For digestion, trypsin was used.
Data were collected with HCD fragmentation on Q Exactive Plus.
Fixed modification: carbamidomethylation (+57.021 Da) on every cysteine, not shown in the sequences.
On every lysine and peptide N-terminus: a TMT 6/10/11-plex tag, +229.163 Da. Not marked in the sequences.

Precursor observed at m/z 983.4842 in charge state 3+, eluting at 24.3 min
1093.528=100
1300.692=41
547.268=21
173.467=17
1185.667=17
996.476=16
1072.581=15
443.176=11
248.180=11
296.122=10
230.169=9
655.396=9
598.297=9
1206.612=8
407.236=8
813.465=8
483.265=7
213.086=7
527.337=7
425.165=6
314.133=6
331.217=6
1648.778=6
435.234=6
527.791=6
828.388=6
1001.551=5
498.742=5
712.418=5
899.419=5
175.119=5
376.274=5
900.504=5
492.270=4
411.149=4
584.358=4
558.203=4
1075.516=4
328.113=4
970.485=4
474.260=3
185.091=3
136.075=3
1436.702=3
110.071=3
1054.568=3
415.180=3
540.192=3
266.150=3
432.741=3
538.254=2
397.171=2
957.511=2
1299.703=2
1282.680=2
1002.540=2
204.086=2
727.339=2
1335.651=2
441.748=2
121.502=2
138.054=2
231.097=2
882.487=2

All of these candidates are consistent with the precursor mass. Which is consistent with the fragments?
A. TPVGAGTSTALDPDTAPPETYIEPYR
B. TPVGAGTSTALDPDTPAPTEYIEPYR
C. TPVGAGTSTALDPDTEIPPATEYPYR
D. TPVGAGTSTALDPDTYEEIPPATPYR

C

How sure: 90%
Fragment annotation:
175.119	y1
435.234	y3
598.297	y4
727.339	y5
828.388	y6
899.419	y7
996.476	y8
498.742	y8^2
1093.528	y9
547.268	y9^2
1206.612	y10
1335.651	y11
1436.702	y12
1648.778	y14
331.217	b1
527.337	b3
584.358	b4
655.396	b5
712.418	b6
813.465	b7
900.504	b8
1001.551	b9
1072.581	b10
1185.667	b11
1300.692	b12
1075.516	y9-H2O
882.487	b8-H2O
1054.568	b10-H2O
1282.680	b12-H2O
185.091	DP-CO internal
213.086	DP internal
231.097	TE internal
266.150	PPA internal
296.122	PDT-H2O internal
314.133	PDT internal
328.113	DPD internal
443.176	PDTE internal
136.075	immonium Y
230.169	cleaved tag